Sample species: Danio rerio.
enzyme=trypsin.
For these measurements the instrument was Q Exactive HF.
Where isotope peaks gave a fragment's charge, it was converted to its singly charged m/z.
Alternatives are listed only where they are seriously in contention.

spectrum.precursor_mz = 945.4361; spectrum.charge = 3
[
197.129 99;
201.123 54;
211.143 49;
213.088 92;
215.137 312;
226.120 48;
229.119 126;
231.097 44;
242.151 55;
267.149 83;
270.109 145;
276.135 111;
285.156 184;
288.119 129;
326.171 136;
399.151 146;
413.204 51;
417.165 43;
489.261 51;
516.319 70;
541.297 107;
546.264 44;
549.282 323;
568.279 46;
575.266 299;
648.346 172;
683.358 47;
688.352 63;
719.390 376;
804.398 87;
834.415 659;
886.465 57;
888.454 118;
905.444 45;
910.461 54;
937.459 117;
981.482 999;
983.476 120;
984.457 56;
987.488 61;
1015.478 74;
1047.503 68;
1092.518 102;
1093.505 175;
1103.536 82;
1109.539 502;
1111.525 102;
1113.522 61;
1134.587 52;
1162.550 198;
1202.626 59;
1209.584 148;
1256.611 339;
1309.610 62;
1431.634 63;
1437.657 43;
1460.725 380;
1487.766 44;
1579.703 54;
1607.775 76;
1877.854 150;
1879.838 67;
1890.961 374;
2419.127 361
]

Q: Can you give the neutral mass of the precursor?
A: The calculation (m/z − 1.00728) × 3 returns 2833.286 Da.

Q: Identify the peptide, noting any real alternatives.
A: {"ADTEPVESKPDDFFFQFDAVC[+57.0215]LTR": 0.99}

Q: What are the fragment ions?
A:
197.129  internal PV
201.123  internal VE-CO
213.088  internal PD
215.137  internal LT
229.119  internal VE
231.097  internal TE
270.109  b3-H2O
276.135  internal FQ
288.119  b3
326.171  internal EPV
399.151  b4-H2O
413.204  internal PVES
417.165  b4
541.297  internal PVESK
546.264  y9-H2O 2+
549.282  y4
648.346  y5
719.390  y6
834.415  y7
981.482  y8
1092.518  y9-NH3
1109.539  y9
1111.525  y18 2+
1209.584  y20 2+
1256.611  y10
1431.634  b13
1877.854  y15

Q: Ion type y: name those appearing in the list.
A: y4, y5, y6, y7, y8, y9, y10, y15, y18 and y20.

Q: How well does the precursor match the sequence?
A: Theory gives m/z 945.4374; the error is then -1.4 ppm.

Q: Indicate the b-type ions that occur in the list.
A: b3, b4 and b13.

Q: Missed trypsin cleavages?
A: No site was missed.